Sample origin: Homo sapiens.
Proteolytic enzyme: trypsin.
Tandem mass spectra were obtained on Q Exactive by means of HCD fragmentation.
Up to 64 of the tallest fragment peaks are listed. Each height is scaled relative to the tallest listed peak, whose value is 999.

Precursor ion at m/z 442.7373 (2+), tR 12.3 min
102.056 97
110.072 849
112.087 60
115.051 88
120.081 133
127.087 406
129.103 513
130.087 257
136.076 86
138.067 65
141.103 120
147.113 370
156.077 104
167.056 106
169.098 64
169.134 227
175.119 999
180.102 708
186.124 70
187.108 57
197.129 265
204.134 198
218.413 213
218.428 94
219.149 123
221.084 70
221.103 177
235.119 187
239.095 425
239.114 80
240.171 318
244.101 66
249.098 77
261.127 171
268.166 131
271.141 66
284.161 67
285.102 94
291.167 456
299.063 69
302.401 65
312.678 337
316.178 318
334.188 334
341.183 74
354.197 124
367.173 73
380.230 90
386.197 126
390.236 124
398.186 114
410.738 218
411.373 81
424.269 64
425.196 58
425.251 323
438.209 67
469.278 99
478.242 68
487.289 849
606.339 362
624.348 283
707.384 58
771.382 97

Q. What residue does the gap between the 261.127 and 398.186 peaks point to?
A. A gap of 137.059 fits histidine (H), residue mass 137.059.

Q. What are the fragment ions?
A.
y1	147.113
y2	204.134
y3	291.167
y4	390.236
y5	487.289
y6	624.348
y6++	312.678
y7	771.382
y7++	386.197
b2	261.127
b3	398.186
y1-H2O	129.103
y1-NH3	130.087
y2-H2O	186.124
y2-NH3	187.108
y5-H2O	469.278
y6-H2O	606.339
y7-CH4SO	707.384
y7-CH4SO++	354.197
b2-CH4SO	197.129
b3-CH4SO	334.188
p-CH4SO++	410.738
internal PVS	284.161
internal PVSG	341.183
immonium H	110.072

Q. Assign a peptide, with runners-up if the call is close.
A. IM(+15.99)HPVSGK
Match confidence: 99%